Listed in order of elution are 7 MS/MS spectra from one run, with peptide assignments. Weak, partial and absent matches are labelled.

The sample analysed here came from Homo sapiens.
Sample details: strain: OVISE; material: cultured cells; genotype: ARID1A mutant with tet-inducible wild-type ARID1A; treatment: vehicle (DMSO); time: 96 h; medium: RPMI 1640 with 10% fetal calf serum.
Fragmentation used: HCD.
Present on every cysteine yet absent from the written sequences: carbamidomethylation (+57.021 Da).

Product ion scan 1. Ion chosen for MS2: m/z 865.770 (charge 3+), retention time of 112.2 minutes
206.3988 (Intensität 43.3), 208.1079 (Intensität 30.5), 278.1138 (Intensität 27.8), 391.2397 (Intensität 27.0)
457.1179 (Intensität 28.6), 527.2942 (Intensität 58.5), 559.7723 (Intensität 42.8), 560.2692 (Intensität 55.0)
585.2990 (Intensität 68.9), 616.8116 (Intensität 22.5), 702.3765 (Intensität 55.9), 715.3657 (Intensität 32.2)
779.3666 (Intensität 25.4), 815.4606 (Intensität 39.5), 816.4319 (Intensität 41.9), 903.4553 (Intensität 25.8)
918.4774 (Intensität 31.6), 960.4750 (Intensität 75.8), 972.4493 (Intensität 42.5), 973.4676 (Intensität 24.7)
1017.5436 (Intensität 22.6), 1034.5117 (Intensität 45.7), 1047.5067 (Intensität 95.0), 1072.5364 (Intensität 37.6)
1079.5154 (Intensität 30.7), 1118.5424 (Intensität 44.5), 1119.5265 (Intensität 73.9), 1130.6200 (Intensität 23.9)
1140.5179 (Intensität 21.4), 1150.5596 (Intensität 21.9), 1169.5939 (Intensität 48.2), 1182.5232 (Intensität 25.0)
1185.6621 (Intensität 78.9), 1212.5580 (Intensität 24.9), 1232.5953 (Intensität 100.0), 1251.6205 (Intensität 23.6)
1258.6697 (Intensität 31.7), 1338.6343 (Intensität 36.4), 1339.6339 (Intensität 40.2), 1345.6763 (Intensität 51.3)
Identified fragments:
b2-H2O 208.1079
y5 527.2942
y12 2+ 559.7723
b11-NH3 2+ 560.2692
b12-NH3 2+ 616.8116
y7 715.3657
y8 816.4319
y9 903.4553
y10 960.4750
b10-NH3 972.4493
b21 2+ 1034.5117
y11 1047.5067
y12 1118.5424
b11-NH3 1119.5265
y13 1232.5953
y14 1345.6763
Leading candidate: QPPTAAHTANFLLNASGSTSTPAPSR via the M+1 peak
Certainty: likely, 75%
Other candidates: QPPTAAHTAN(+0.98)FLLNASGSTSTPAPSR [unlikely, 10%]; something else [unlikely, 15%]

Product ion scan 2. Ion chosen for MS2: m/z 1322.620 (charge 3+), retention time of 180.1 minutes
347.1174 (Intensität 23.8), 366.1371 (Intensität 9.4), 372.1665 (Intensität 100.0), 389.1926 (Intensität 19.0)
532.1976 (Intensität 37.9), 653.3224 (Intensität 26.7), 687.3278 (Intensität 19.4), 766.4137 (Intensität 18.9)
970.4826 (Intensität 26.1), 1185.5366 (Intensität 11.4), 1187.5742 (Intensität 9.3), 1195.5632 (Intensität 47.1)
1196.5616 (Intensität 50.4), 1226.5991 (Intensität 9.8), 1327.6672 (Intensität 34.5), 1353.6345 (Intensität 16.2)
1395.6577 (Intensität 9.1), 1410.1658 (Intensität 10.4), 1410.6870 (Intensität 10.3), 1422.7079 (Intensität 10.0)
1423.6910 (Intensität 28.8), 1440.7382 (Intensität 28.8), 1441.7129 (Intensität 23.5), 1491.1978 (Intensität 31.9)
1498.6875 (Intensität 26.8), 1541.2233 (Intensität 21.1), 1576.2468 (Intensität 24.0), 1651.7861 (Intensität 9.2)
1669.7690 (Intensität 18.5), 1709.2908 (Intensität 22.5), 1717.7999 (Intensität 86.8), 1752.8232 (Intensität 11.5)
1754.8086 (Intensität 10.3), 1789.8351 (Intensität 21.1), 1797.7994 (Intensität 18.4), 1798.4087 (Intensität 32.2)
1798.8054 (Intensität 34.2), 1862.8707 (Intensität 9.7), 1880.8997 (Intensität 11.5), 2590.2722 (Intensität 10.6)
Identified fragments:
int WC 347.1174
b3 372.1665
b4 532.1976
y6 653.3224
y7 766.4137
y9 970.4826
y20 2+ 1187.5742
y11 1226.5991
y12 1327.6672
y13-H2O 1422.7079
y13-NH3 1423.6910
y13 1440.7382
y25 2+ 1491.1978
b25 2+ 1498.6875
y27 2+ 1576.2468
y30-NH3 2+ 1709.2908
y30 2+ 1717.7999
y31 2+ 1797.7994
y22 2590.2722
Leading candidate: NAWCPADAVYLDSEEERQEYVLTQQGFIYQGSAK
Certainty: probable, 90%
Other candidates: none found

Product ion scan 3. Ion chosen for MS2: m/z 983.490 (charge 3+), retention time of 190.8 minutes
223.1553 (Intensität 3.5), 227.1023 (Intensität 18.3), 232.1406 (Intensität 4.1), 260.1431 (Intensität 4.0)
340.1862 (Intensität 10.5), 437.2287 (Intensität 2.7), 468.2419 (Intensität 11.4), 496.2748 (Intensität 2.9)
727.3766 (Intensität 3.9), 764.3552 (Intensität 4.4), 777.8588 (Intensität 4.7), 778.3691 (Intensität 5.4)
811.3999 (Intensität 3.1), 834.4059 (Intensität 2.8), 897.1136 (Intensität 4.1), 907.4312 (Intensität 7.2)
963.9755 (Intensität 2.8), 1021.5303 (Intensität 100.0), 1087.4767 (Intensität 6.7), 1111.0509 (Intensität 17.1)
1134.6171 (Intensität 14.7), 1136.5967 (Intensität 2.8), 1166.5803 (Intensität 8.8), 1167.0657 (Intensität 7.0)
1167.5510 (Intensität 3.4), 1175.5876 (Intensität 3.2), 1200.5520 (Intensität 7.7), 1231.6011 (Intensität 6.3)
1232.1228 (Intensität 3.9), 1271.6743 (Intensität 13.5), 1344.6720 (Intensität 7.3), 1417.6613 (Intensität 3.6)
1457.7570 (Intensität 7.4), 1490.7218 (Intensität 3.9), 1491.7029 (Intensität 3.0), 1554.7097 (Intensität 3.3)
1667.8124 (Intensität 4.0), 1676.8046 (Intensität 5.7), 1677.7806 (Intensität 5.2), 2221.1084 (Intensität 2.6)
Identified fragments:
int PE 227.1023
y2 232.1406
b2 260.1431
int PEI 340.1862
int LWH 437.2287
b6 727.3766
y7 811.3999
b15 2+ 907.4312
b16 2+ 963.9755
y9 1021.5303
y19 2+ 1111.0509
y10 1134.6171
y11 1271.6743
y23 2+ 1344.6720
y12 1457.7570
b13 1490.7218
b14 1676.8046
y19 2221.1084
Leading candidate: MKPEIQPSDTSYLWHIPLSYVTEGR via the M+1 peak
Certainty: probable, 90%
Other candidates: none found

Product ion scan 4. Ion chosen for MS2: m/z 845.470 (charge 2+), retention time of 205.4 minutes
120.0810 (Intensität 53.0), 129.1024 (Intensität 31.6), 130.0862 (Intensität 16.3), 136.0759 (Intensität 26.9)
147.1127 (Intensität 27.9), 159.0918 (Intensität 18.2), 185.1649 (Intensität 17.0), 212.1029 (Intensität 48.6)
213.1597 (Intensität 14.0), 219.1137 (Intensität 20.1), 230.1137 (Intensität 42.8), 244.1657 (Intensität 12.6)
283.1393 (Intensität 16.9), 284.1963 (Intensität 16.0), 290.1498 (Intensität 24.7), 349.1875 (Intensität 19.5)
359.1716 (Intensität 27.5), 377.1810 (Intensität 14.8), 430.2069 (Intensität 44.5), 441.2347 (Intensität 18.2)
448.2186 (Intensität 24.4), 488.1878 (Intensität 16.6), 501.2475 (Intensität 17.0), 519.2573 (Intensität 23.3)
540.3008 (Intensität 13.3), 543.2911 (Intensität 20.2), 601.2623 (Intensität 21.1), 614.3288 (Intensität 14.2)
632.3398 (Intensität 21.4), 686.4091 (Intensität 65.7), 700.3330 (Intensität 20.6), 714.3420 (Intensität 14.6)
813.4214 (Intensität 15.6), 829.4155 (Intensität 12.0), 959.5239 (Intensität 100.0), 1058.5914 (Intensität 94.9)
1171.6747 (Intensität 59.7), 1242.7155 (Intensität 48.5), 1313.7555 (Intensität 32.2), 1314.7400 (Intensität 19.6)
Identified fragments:
immonium F 120.0810
y1-H2O 129.1024
y1-NH3 130.0862
y1 147.1127
int LV-CO 185.1649
b3-H2O 212.1029
int LV 213.1597
int AF 219.1137
b3 230.1137
int ALV 284.1963
int AFA 290.1498
a4 349.1875
b4-H2O 359.1716
b4 377.1810
b5-H2O 430.2069
int PTEL 441.2347
b5 448.2186
b6-H2O 501.2475
b6 519.2573
int PTELV 540.3008
b7-H2O 614.3288
b7 632.3398
y6 686.4091
y7-NH3 829.4155
y8 959.5239
y9 1058.5914
y10 1171.6747
y11 1242.7155
y12 1313.7555
Leading candidate: ASAFAALVLCPTELVK
Certainty: confident, 99%
Other candidates: none found

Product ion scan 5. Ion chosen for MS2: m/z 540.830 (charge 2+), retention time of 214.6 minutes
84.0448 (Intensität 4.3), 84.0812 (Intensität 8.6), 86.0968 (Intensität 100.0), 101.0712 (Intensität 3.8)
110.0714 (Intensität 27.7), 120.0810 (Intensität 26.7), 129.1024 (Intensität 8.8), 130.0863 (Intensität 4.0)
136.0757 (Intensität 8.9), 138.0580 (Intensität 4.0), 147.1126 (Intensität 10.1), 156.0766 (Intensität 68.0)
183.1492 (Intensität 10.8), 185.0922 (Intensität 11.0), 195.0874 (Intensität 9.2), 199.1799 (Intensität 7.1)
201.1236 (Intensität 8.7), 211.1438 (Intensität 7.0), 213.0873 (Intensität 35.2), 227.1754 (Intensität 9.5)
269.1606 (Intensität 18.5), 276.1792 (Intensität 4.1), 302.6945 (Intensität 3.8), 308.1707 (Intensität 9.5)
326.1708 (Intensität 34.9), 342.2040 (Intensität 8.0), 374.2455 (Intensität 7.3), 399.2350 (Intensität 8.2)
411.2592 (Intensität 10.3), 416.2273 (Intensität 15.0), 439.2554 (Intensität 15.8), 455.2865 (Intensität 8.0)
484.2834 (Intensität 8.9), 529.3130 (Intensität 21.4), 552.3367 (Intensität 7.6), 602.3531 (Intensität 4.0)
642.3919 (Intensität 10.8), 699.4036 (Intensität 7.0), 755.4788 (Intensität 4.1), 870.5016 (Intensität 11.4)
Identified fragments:
immonium L/I 86.0968
immonium H 110.0714
immonium F 120.0810
y1 156.0766
a2 183.1492
int PD-CO 185.0922
int LI-CO 199.1799
b2 211.1438
int PD 213.0873
int LI 227.1754
y2 269.1606
b3 326.1708
int DLI 342.2040
int IIF 374.2455
a4 411.2592
y3 416.2273
b4 439.2554
int DLII 455.2865
y8 2+ 484.2834
y4 529.3130
b5 552.3367
y5 642.3919
int PDLIIF 699.4036
y6 755.4788
y7 870.5016
Leading candidate: LPDLIIFLH
Certainty: confident, 99%
Other candidates: none found

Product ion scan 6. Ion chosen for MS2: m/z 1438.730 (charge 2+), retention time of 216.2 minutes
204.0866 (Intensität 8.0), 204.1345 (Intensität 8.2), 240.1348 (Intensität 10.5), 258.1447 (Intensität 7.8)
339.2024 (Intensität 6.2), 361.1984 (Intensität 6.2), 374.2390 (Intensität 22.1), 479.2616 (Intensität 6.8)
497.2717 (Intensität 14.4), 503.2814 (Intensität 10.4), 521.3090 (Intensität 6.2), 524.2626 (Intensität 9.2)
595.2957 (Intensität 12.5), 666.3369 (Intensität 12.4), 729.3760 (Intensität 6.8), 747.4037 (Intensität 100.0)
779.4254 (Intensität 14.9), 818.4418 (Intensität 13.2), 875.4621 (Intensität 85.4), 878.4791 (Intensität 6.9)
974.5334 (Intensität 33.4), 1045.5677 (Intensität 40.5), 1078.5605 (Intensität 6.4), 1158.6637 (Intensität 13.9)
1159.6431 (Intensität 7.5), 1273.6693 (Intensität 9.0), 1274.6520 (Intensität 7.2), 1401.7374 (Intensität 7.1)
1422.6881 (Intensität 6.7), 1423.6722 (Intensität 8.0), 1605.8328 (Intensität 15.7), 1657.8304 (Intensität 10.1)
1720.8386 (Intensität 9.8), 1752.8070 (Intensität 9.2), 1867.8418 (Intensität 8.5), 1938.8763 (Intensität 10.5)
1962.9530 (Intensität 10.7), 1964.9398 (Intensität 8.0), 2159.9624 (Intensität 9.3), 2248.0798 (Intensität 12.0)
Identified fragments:
y2 204.1345
b3-H2O 240.1348
b3 258.1447
b4-H2O 339.2024
y4 374.2390
b6-H2O 497.2717
y5 503.2814
y7 747.4037
y8 818.4418
y9 875.4621
y10 974.5334
y11 1045.5677
y12 1158.6637
y13 1273.6693
y14 1401.7374
y16 1605.8328
y17 1720.8386
y19 1962.9530
y22 2248.0798
Leading candidate: GLSVASIGDINQDGFQDIAVGAPFEGLGK via the M+1 peak
Certainty: probable, 90%
Other candidates: none found

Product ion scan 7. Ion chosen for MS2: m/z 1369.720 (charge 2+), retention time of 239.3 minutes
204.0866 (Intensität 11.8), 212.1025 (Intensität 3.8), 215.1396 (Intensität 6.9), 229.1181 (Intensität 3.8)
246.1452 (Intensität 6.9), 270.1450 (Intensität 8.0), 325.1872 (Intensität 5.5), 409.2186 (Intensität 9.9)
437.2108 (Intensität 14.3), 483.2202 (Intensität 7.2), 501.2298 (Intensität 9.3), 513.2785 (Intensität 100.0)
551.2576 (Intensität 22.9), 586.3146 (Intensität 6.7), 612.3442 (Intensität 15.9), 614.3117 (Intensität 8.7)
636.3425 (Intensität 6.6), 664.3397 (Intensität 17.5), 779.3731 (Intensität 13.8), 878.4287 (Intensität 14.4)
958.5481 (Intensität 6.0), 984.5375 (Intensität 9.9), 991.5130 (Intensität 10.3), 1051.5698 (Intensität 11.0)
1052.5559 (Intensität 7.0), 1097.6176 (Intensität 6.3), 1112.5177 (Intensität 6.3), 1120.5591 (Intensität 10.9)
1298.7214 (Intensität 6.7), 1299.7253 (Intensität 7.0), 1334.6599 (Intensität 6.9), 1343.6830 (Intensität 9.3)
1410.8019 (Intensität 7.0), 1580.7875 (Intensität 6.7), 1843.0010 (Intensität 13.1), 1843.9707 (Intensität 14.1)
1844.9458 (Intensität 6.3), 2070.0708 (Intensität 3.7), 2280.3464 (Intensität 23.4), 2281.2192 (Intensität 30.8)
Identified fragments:
b3-H2O 212.1025
y5 513.2785
y6 612.3442
y10 984.5375
y11 1097.6176
y18 1843.0010
y22 2281.2192
Leading candidate: SAADIPIN(+0.98)ISETDLSLLTATVVPPSGR
Certainty: possible, 60%
Other candidates: something else [possible, 40%]